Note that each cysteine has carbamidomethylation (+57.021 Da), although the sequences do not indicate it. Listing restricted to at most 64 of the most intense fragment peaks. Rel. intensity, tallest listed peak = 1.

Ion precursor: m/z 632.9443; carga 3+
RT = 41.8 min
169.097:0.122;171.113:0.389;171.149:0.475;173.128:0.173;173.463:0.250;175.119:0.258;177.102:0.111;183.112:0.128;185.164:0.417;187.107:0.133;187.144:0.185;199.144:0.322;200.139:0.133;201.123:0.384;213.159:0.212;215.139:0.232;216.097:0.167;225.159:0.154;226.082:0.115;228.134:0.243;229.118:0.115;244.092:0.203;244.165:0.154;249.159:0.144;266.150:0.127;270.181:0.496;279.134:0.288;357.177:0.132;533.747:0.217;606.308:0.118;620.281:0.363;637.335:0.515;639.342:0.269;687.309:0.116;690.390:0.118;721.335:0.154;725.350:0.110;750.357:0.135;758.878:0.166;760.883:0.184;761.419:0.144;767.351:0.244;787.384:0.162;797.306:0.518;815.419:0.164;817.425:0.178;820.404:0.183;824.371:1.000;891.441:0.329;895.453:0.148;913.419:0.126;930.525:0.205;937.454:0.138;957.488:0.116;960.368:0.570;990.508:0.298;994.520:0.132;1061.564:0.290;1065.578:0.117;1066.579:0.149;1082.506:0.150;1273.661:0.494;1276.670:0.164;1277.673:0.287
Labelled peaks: 175.119 -> y1, 620.281 -> y5, 767.351 -> y6, 824.371 -> y7, 937.454 -> y8, 797.306 -> b8, 960.368 -> b9, 1082.506 -> y9-18
Matches:
  AHGESEGEYIGFGCLDR	90%
Mods: only the fixed ones; Calculated mass: 1895.8108 Da; Error: +0.1 ppm; Share of listed intensity explained: 22%; Bond coverage: 6 of 16; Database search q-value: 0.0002; Precursor neutral mass: 1895.811 Da

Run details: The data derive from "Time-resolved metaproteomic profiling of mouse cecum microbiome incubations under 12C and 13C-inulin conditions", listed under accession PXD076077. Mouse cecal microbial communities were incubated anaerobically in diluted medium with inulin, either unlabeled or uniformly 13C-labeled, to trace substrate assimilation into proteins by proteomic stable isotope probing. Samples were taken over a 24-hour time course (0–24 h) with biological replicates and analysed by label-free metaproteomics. Digested with trypsin. The instrument in this experiment was Orbitrap Fusion; ions were fragmented by HCD.